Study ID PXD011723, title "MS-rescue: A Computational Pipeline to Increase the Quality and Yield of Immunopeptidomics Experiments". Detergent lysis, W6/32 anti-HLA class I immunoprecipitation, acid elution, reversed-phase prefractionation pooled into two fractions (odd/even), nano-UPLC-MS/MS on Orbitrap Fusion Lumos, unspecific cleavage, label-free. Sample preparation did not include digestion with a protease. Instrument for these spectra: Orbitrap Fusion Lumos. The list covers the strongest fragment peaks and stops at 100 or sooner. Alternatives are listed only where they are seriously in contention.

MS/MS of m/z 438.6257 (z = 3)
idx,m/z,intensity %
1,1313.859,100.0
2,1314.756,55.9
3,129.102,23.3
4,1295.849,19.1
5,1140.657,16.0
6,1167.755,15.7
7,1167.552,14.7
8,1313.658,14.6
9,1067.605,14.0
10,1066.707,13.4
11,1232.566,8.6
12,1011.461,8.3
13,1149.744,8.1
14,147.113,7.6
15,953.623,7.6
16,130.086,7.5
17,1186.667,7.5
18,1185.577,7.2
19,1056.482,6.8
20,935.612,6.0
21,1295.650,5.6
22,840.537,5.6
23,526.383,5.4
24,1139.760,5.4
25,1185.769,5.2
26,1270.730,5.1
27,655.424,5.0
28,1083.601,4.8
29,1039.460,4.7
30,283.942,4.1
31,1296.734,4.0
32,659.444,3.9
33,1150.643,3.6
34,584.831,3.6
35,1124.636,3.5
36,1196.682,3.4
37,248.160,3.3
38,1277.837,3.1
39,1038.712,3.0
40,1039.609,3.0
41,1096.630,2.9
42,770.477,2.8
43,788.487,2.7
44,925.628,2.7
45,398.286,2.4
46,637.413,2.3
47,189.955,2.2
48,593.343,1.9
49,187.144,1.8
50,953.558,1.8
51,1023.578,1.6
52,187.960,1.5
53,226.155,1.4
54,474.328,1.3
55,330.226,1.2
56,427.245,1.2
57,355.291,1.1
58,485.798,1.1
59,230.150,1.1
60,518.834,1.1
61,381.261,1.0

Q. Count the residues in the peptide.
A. The peptide has 11 residues.

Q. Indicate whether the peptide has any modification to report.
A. No, there is none to report.

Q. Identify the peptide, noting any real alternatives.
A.
#1 RLKKEGKLLTK [0.99]

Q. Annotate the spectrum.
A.
* 147.113 = y1
* 248.160 = y2
* 474.328 = y4
* 659.444 = y6
* 330.226 = y6++
* 788.487 = y7
* 398.286 = b3
* 526.383 = b4
* 655.424 = b5
* 840.537 = b7
* 953.623 = b8
* 1066.707 = b9
* 1167.755 = b10
* 129.102 = y1-H2O
* 130.086 = y1-NH3
* 230.150 = y2-H2O
* 770.477 = y7-H2O
* 381.261 = b3-NH3
* 637.413 = b5-H2O
* 935.612 = b8-H2O
* 1149.744 = b10-H2O
* 925.628 = a8
* 1038.712 = a9
* 1139.760 = a10
* 1313.859 = prec

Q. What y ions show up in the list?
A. y1, y2, y4, y6 and y7.

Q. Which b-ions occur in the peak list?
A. b3, b4, b5, b7, b8, b9 and b10.

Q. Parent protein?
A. Eukaryotic translation initiation factor 5B (EIF5B, O60841), residues 400 to 410.